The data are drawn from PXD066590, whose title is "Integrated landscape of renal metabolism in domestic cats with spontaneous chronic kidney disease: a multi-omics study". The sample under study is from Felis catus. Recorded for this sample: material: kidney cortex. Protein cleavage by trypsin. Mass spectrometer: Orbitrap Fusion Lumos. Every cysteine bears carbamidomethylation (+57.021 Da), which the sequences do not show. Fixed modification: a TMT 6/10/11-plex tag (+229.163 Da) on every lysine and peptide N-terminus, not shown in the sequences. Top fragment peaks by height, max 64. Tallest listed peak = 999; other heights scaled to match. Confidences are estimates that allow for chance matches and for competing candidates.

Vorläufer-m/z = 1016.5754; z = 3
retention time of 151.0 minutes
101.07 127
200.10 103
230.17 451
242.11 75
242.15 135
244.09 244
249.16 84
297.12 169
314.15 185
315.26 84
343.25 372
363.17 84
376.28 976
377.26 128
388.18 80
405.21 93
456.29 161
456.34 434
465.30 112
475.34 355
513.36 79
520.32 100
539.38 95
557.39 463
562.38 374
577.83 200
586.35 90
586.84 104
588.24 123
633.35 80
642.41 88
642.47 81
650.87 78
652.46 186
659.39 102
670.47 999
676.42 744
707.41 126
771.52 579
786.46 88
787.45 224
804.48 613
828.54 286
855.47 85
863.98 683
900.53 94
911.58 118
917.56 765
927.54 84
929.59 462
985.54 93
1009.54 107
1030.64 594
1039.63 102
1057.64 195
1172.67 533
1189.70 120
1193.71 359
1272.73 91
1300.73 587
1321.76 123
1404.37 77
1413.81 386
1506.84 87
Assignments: y1+ at 376.28; y2+ at 475.34; y3+ at 562.38; y4+ at 676.42; y5+ at 804.48; y6+ at 917.56; y7+ at 1030.64; y8+ at 1193.71; y9+ at 1321.76; y11+ at 1506.84; b1+ at 343.25; b2+ at 456.34; b3+ at 557.39; b4+ at 670.47; b5+ at 771.52; b6+ at 828.54; b7+ at 929.59; b8+ at 1057.64; b9+ at 1172.67; b10+ at 1300.73; b11+ at 1413.81; y4-NH3+ at 659.39; y5-NH3+ at 787.45; y6-NH3+ at 900.53; b3-H2O+ at 539.38; b4-H2O+ at 652.46; b7-H2O+ at 911.58; b8-H2O+ at 1039.63; a1+ at 315.26; a4+ at 642.47; a10+ at 1272.73; internal AQ at 200.10; internal QI at 242.15; internal QD at 244.09; internal QNA at 314.15; internal AQY at 363.17; internal TGTQ at 388.18; internal QYL at 405.21; imm Q at 101.07; cleaved tag at 230.17
Sequence: IITITGTQDQIQNAQYLLQNSVK
Confidence: secure, 99%
Modified residues: only the fixed ones | Matched intensity: 81% | Bond coverage: 21 of 22 | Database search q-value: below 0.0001 | From protein: Heterogeneous nuclear ribonucleoprotein K (HNRNPK, A0ABI7WK84) | Precursor neutral mass: 3046.704 Da | Stretches of unproven order: N13-A14